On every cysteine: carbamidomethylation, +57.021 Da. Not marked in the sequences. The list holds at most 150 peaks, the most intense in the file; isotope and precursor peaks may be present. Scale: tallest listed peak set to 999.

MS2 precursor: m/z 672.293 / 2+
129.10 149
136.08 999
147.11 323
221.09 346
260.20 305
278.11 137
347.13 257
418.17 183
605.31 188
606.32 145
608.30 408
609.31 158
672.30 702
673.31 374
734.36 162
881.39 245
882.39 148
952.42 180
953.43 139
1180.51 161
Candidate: YGGNAM(+15.99)ESEELK, very strong, 99%
Mods: oxidation on M6
Calculated mass: 1342.5711 Da
Bond coverage: 9 of 11
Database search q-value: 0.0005
Observed mass: 1342.571 Da
What each peak is: y1-H2O 129.10, imm(Y) 136.08, y1 147.11, b2 221.09, y2 260.20, b3 278.11, y5 605.31, y5 isotope 606.32, y6 734.36, y7 881.39, y7 isotope 882.39, y8 952.42, y8 isotope 953.43, y11 1180.51

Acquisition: Sample conditions: material: biological traces on historical clothing; extract: SDS-PAGE single band, trypsin digest. Digestion was done with trypsin. The experiment used Orbitrap Astral as its mass spectrometer.